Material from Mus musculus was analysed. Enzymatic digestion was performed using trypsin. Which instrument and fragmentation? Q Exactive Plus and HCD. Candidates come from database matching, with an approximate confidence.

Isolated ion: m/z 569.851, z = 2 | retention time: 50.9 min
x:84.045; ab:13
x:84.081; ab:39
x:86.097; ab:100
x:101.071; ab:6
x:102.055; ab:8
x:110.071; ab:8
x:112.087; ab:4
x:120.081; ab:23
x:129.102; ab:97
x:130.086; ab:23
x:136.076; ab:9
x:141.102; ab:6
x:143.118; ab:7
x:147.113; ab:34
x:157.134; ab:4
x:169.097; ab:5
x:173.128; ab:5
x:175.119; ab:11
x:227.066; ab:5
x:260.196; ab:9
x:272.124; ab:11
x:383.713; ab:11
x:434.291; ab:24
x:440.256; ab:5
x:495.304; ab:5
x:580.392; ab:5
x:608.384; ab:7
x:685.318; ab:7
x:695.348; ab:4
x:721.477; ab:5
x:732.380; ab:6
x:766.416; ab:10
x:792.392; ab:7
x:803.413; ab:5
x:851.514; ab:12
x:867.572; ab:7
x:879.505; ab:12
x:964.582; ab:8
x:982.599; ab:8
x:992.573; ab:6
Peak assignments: Q-NH3 immonium = 84.045; K-NH3 immonium = 84.081; L/I immonium = 86.097; Q immonium = 101.071; R-NH3 immonium = 112.087; a(1) = 129.102; y(1)-NH3 = 130.086; y(1) = 147.113; y(2) = 260.196; b(2) = 272.124; b(6) 2+ = 383.713; y(7) 2+ = 434.291; b(7) 2+ = 440.256; IRPQ internal = 495.304; b(6) = 766.416; a(7) = 851.514; y(7) = 867.572; b(7) = 879.505; y(8)-H2O = 964.582; y(8) = 982.599
Likeliest peptide: [+57.0215]-VDIRPQLLK (85%)
Calculated monoisotopic mass: 1137.6870 Da | Explained intensity: 75% | Backbone bonds with an ion: 5 of 8 | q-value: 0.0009 | Source protein: Heterochromatin protein 1-binding protein 3 (Hp1bp3, Q3TEA8) | Protein positions: 294-302 | Order not fixed by the main ion series: I3-Q6